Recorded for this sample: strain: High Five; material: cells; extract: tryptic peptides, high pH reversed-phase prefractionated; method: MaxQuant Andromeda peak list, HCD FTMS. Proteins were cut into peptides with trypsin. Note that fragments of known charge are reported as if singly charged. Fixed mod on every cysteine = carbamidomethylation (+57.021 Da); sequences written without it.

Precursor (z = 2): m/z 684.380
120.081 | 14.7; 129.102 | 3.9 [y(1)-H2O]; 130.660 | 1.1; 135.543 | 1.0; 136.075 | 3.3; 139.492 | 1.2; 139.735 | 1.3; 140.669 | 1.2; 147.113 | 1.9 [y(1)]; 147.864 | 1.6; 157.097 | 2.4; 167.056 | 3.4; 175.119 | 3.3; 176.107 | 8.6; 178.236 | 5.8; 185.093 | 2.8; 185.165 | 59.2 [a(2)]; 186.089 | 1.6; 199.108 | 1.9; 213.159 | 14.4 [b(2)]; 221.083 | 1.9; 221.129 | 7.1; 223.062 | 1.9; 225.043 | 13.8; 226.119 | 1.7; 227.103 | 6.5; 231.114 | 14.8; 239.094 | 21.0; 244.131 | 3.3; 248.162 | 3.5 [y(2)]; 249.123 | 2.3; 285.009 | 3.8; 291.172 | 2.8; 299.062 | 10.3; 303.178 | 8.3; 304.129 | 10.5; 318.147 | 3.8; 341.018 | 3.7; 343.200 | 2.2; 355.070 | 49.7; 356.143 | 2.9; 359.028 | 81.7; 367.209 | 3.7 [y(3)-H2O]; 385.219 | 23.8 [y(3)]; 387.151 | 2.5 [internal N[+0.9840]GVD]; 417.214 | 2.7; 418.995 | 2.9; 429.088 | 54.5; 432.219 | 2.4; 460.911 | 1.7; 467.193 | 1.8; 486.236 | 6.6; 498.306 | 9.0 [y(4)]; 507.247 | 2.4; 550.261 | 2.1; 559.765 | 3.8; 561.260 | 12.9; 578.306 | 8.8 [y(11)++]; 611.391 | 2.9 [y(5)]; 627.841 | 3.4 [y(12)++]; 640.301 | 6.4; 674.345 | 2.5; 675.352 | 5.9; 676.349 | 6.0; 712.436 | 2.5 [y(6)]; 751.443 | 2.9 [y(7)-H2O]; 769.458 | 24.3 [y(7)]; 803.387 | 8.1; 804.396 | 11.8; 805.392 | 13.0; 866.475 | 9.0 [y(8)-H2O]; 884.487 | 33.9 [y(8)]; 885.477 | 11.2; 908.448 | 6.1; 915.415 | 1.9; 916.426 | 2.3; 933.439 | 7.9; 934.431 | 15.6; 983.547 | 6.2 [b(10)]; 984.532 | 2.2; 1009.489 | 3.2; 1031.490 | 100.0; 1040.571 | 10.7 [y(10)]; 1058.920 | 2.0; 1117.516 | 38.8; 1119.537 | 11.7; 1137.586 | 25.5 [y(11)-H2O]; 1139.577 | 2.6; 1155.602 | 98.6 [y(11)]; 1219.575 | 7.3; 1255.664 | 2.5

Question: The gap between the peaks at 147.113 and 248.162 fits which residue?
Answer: The spacing of 101.049 matches threonine (T), whose residue mass is 101.048.

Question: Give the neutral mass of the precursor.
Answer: Subtract 1.00728 from the m/z and multiply the result by 2: 1366.745 Da.

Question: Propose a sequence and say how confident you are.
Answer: LVN[+0.9840]GVDGTIIHTK
Estimated probability: 99%

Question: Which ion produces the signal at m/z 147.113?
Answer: m/z 147.113 is y(1): the last residue (K), charge 1+.

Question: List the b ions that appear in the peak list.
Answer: b2 and b10.